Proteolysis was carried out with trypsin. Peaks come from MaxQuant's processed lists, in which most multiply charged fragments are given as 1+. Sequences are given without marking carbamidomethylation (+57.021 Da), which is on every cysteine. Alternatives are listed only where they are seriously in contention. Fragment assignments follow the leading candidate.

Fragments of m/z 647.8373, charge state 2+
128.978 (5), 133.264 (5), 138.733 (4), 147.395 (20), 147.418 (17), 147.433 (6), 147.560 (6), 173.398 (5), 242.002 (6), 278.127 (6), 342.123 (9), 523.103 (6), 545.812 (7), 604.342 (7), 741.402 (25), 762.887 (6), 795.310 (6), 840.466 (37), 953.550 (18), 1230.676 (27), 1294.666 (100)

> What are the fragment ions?
604.342: y5; 741.402: y6; 840.466: y7; 953.550: y8; 545.812: y9²⁺; 342.123: b3; 278.127: b3-CH4SO; 1294.666: p

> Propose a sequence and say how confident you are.
M(+15.99)GHIVHTLTNR
Assignment confidence: confident
Other possibilities: none found

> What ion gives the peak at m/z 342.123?
m/z 342.123 = b3; the first 3 residues (MGH), charge 1+.

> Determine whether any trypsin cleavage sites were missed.
None present.